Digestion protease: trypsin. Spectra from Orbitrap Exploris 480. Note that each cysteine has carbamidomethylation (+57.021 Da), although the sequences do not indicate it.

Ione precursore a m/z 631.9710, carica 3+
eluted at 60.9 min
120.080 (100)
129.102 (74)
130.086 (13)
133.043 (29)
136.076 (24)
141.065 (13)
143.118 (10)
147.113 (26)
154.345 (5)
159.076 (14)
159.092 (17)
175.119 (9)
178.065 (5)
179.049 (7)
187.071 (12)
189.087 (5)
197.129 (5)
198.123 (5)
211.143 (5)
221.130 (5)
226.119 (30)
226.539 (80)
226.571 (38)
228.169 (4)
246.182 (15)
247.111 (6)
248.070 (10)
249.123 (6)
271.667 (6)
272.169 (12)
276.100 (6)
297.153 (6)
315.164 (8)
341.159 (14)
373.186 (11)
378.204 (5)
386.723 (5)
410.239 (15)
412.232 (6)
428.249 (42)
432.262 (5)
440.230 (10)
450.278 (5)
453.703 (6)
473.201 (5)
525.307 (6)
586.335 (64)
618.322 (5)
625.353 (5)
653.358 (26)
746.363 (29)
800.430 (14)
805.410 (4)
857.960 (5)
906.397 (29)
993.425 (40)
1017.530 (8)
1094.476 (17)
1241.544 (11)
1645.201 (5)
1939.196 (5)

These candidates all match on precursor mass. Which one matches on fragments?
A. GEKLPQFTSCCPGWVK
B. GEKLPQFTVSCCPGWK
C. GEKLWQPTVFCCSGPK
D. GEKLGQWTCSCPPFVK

GEKLPQFTSCCPGWVK, choice A. b and y ions matched to peaks: 16 for A, 10 for B, 4 for C and 6 for D.

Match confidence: 99%
Marked peaks: F immonium at 120.080; y1-H2O at 129.102; y1-NH3 at 130.086; C(cam) immonium at 133.043; y1 at 147.113; a2 at 159.076; W immonium at 159.092; b2 at 187.071; internal TS at 189.087; internal PQ-CO at 198.123; internal LP at 211.143; internal FT-CO at 221.130; internal PQ at 226.119; y2-H2O at 228.169; y2 at 246.182; internal SC at 248.070; internal FT at 249.123; b3-H2O at 297.153; b3 at 315.164; internal PGW at 341.159; internal PQF at 373.186; b4-H2O at 410.239; b4 at 428.249; y3 at 432.262; internal PGWV at 440.230; y7²⁺ at 453.703; b5 at 525.307; y5 at 586.335; b6 at 653.358; y6 at 746.363; b7 at 800.430; y7 at 906.397; y8 at 993.425; y9 at 1094.476; y10 at 1241.544